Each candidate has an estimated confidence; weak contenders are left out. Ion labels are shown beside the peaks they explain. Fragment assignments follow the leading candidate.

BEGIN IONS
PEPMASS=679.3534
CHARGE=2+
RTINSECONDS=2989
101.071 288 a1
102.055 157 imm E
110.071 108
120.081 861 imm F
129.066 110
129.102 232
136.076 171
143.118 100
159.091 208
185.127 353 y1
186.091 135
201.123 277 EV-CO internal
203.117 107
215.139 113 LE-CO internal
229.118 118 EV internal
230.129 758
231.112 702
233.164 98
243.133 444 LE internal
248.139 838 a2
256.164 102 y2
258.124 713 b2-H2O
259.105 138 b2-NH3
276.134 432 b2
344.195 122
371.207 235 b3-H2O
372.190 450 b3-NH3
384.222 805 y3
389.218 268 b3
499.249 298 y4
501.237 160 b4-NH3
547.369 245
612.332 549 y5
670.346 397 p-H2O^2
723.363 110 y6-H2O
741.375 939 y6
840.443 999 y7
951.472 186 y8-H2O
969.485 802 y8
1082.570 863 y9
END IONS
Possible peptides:
#1 QFLEVELDQAR[Label:13C(6)15N(4)] - 99%
Calculated mass: 1356.6913 Da
Bond coverage: 9 of 10
Protein match: Nuclear mitotic apparatus protein 1 (NUMA1, Q14980)
Residues: 1463-1473
Observed mass: 1356.692 Da

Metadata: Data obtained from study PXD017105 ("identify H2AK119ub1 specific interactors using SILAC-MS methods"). Material from Homo sapiens was analysed. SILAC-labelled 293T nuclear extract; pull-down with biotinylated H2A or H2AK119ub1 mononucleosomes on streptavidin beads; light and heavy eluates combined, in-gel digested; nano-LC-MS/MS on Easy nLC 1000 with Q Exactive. Conditions of this sample: strain: HEK293T; material: nuclear extract pull-down; extract: mononucleosome pull-down, in-gel digest; bait: H2AK119ub1 mononucleosome and unmodified H2A mononucleosome mixed. The protease used was trypsin. Acquired on Q Exactive with HCD.